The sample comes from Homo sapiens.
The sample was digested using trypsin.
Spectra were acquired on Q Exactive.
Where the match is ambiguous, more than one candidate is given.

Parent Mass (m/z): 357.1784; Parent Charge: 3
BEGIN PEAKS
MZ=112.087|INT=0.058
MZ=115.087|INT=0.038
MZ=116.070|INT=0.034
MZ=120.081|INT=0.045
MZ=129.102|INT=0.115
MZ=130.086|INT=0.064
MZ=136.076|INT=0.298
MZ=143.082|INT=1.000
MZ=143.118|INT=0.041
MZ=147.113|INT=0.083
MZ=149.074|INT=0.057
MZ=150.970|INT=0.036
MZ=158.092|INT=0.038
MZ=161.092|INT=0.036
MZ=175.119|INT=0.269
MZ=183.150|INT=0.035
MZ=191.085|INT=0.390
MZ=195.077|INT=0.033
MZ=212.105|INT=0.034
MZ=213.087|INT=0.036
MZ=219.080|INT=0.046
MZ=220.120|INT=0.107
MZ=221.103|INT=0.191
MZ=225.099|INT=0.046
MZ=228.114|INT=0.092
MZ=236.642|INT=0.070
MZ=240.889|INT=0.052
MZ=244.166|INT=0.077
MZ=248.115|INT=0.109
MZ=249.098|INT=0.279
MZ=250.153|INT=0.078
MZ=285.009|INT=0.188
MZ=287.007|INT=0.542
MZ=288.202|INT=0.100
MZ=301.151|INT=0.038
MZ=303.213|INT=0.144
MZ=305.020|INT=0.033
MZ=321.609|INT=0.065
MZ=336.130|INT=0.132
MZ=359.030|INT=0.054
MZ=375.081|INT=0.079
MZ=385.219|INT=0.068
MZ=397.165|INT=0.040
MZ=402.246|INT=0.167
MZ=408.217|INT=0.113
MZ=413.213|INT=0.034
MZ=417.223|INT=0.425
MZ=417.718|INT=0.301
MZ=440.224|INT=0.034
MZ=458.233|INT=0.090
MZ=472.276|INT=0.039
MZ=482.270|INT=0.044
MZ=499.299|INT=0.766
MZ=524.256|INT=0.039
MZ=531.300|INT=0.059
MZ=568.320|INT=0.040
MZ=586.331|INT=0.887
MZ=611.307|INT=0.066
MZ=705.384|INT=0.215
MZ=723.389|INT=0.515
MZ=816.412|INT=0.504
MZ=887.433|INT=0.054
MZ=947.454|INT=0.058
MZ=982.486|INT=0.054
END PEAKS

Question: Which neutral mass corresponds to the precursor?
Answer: The value is 1068.513 Da, the product of (m/z − 1.00728) and 3.

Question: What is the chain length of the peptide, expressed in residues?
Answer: Its length is 9 residues.

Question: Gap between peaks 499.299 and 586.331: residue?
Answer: Gap 87.032: serine (S), residue mass 87.032.

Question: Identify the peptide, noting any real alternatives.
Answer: SMQHSPNLR
Certainty: 0.99
Alternative assignments: none in contention

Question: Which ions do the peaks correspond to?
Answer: immonium R-NH3 (112.087) | y1-NH3 (158.092) | y1 (175.119) | a2 (191.085) | internal PN (212.105) | b2 (219.080) | internal HS (225.099) | y4++ (250.153) | y2 (288.202) | y3-NH3 (385.219) | internal MQH (397.165) | y3 (402.246) | y7-H2O++ (417.223) | y7-NH3++ (417.718) | y4-NH3 (482.270) | y4 (499.299) | y5-H2O (568.320) | y5 (586.331) | y6-H2O (705.384) | y6 (723.389) | y8 (982.486)

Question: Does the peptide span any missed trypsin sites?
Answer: Zero missed sites.